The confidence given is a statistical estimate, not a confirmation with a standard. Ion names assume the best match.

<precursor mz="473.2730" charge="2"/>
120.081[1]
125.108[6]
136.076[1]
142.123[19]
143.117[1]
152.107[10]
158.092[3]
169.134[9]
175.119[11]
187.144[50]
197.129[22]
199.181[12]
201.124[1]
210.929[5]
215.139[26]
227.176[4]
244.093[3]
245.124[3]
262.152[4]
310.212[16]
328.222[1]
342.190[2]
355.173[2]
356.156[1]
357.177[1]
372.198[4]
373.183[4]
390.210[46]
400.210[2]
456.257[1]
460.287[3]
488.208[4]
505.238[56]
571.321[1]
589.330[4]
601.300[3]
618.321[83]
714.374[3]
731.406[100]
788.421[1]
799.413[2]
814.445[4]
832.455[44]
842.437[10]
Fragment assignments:
731.41 → y(6)
618.32 → y(5)
505.24 → y(4)
187.14 → a(2)
390.21 → y(3)
832.46 → y(7)
215.14 → b(2)
197.13 → b(2)-H2O
310.21 → b(3)-H2O
199.18 → int LL-CO
175.12 → y(1)
372.20 → y(3)-H2O
227.18 → int LL
373.18 → y(3)-NH3
488.21 → y(4)-NH3
814.45 → y(7)-H2O
262.15 → y(2)
244.09 → int DQ
601.30 → y(5)-NH3
245.12 → y(2)-NH3
158.09 → y(1)-NH3
714.37 → y(6)-NH3
328.22 → b(3)
357.18 → int LDQ
Possible sequences:
* LTLLDQSR, probability 0.99
Mods: none; Theoretical neutral mass: 944.5291 Da; Precursor error: +2.5 ppm; Bond coverage: 7 of 7; Residues whose order the peaks leave open: none

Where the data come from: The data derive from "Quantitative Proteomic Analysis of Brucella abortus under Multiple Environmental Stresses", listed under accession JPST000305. The analysed material came from Brucella abortus. The sample: strain: 104-M; material: cells. Proteins were digested with trypsin. Instrument for these spectra: Q Exactive.